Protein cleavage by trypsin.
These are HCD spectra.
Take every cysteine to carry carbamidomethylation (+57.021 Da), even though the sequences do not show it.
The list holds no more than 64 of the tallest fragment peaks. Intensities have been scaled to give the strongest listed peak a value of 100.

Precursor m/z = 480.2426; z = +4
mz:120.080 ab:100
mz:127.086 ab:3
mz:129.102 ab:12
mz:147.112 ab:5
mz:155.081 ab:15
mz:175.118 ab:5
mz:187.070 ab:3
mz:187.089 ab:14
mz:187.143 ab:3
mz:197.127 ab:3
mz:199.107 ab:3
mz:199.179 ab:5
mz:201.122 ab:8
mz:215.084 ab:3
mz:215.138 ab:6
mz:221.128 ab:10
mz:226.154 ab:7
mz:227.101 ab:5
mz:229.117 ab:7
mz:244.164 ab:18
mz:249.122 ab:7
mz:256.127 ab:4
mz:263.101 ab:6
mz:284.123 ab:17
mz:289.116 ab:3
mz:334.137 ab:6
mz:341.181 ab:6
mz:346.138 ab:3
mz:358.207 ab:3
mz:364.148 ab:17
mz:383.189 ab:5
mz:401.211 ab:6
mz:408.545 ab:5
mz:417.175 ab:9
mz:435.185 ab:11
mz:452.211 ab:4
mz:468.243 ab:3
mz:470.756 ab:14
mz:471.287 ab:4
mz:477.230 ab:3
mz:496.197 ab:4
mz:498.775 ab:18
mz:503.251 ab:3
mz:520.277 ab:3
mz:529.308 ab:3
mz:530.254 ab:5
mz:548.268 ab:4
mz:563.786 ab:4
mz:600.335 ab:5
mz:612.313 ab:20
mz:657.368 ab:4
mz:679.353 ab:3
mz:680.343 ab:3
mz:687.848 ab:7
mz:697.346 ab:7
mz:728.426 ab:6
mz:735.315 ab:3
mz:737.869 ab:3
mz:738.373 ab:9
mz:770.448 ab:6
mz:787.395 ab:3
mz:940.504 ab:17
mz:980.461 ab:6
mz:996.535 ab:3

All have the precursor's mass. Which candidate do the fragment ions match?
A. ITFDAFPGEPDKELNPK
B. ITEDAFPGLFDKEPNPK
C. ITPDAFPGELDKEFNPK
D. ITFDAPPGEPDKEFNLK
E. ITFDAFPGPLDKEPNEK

A.

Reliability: 0.99
Marked peaks:
- 120.080: immonium F
- 127.086: int(PG-CO)
- 129.102: y1-H2O
- 147.112: y1
- 155.081: int(PG)
- 187.070: int(DA)
- 187.143: a2
- 197.127: b2-H2O
- 199.107: int(EP-CO)
- 215.138: b2
- 221.128: int(TF-CO)
- 226.154: y2-H2O
- 227.101: int(EP)
- 244.164: y2
- 249.122: int(TF)
- 263.101: int(FD)
- 284.123: int(PGE)
- 334.137: int(FDA)
- 341.181: y3-NH3
- 346.138: int(TFD-H2O)
- 358.207: y3
- 364.148: int(TFD)
- 408.545: y11+++
- 435.185: int(TFDA)
- 470.756: y8++
- 471.287: y4
- 477.230: b4
- 520.277: a5
- 530.254: b5-H2O
- 548.268: b5
- 563.786: y10++
- 600.335: y5
- 612.313: y11++
- 697.346: int(PDKELN)
- 728.426: y6
- 940.504: y8